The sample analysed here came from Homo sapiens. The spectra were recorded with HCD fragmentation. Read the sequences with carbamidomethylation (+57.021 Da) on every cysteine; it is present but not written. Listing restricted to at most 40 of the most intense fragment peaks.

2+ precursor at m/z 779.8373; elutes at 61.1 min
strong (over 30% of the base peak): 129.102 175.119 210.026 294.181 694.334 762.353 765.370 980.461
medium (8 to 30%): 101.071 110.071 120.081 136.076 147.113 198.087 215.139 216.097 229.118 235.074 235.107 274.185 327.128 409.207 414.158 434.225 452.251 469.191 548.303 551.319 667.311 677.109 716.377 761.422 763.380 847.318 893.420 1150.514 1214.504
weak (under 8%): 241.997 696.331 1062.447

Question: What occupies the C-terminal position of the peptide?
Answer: R (arginine).

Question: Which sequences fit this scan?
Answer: GGTESM(+15.99)SQAPYCVR
Match confidence: 0.99
Close rivals: -

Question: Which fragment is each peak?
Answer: {"101.071": "imm. Q", "136.076": "imm. Y", "175.119": "y1", "198.087": "b3-H2O", "216.097": "b3", "235.074": "internal SM(+15.99)", "274.185": "y2", "327.128": "b4-H2O", "414.158": "b5-H2O", "694.334": "y5", "765.370": "y6", "847.318": "b9-H2O", "893.420": "y7", "980.461": "y8"}

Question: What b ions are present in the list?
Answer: b3.

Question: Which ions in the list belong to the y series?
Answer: y1, y2, y5, y6, y7 and y8.